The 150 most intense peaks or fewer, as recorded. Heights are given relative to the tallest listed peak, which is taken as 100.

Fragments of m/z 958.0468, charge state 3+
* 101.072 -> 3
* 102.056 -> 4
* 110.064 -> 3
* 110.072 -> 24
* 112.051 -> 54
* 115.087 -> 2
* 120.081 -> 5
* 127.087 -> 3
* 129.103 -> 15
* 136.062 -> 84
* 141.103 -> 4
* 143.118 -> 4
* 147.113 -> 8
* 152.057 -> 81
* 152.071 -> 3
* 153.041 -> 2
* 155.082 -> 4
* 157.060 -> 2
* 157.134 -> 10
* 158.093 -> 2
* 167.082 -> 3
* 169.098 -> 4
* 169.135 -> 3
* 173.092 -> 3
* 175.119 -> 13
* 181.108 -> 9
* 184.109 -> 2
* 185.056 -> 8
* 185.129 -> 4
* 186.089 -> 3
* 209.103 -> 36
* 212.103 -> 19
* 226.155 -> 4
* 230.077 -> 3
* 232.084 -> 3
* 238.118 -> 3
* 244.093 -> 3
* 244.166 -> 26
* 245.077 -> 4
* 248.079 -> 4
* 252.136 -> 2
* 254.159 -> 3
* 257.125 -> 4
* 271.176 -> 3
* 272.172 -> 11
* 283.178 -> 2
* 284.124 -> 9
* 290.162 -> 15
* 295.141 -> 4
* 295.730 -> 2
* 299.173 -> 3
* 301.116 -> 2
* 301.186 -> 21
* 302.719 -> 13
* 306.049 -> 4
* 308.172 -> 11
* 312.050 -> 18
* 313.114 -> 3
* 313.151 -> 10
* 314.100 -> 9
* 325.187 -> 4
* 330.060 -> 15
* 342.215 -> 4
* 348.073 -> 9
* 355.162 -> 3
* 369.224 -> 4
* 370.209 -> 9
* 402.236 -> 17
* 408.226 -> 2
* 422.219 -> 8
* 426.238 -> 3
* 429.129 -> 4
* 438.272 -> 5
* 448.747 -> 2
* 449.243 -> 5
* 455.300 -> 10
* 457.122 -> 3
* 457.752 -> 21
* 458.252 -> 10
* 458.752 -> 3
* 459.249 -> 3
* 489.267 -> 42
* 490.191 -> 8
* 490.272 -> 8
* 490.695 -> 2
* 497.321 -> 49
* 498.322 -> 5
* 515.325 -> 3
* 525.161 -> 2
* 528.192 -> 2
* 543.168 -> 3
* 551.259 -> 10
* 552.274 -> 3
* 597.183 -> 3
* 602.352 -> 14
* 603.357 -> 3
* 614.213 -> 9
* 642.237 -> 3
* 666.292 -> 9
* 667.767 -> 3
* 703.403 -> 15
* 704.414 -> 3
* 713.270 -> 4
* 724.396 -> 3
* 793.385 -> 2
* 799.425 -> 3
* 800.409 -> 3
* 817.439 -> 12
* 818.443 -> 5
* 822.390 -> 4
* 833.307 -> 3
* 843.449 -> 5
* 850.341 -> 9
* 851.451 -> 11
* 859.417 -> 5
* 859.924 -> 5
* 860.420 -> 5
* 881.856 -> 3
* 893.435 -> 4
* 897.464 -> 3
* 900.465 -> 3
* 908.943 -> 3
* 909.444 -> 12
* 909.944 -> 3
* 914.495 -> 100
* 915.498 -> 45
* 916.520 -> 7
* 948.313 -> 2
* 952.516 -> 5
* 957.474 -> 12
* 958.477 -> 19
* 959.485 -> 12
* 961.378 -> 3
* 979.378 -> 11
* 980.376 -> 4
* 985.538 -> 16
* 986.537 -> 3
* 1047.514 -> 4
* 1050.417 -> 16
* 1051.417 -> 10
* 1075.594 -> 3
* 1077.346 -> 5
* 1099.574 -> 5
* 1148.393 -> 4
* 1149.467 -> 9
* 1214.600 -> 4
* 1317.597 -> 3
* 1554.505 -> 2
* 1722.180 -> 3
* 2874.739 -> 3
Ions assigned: 147.113 -> y1 +K; 244.166 -> y2 +P; 301.186 -> y3 +G; 402.236 -> y4 +T; 489.267 -> y5 +S; 602.352 -> y6 +L; 703.403 -> y7 +T; 817.439 -> y8 +N; 914.495 -> y9 +P; 457.752 -> y9++; 985.538 -> y10 +A; 1099.574 -> y11 +N; 1214.600 -> y12 +D; 209.103 -> b2 +HA; 308.172 -> b3 +V; 422.219 -> b4 +N; 551.259 -> b5 +E; 666.292 -> b6 +D; 948.313 -> b8 +S[Phospho]D; 1077.346 -> b9 +E; 1148.393 -> b10 +A; 129.103 -> y1-H2O; 226.155 -> y2-H2O; 283.178 -> y3-H2O; 799.425 -> y8-H2O; 800.409 -> y8-NH3; 897.464 -> y9-NH3; 448.747 -> y9-H2O++; 449.243 -> y9-NH3++; 290.162 -> b3-H2O; 850.341 -> b8-H3PO4; 979.378 -> b9-H3PO4; 490.191 -> b9-H3PO4++; 1050.417 -> b10-H3PO4; 181.108 -> a2; 127.087 -> int(GP-CO); 141.103 -> int(AP-CO); 155.082 -> int(GP); 158.093 -> int(NA-CO); 169.098 -> int(AP); 184.109 -> int(PN-CO); 186.089 -> int(NA); 212.103 -> int(PN); 230.077 -> int(DN); 244.093 -> int(NE); 245.077 -> int(ED); 295.141 -> int(PNT-H2O); 301.116 -> int(DNA); 313.151 -> int(PNT); 426.238 -> int(PNTL); 102.056 -> Imm-E; 110.072 -> Imm-H; 458.252 -> y9++ M+1; 458.752 -> y9++ M+2; 490.272 -> y5 M+1; 490.695 -> b9-H3PO4++ M+1; 603.357 -> y6 M+1; 818.443 -> y8 M+1; 915.498 -> y9 M+1; 980.376 -> b9-H3PO4 M+1; 986.537 -> y10 M+1; 1051.417 -> b10-H3PO4 M+1
Proposed sequence: HAVNEDS[Phospho]DEAVS[Phospho]DEDNAPNTLSTGPK
Assignment confidence: 99%
Molecular formula: C109H172N32O55P2
Precursor mass error: +2.3 ppm
Matched intensity: 49%
Bond coverage: 20 of 25
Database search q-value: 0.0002
Source protein: DNA mismatch repair protein PMS1 (pms-1, Q7SAM1)
Protein positions: 426-451
Residues whose order the peaks leave open: H1-A2, S7-D8, V11-E14

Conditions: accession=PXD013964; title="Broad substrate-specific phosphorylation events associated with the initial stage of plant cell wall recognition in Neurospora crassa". Sample origin: Neurospora crassa. The digesting enzyme was trypsin. Measurements were performed with Q Exactive as the instrument.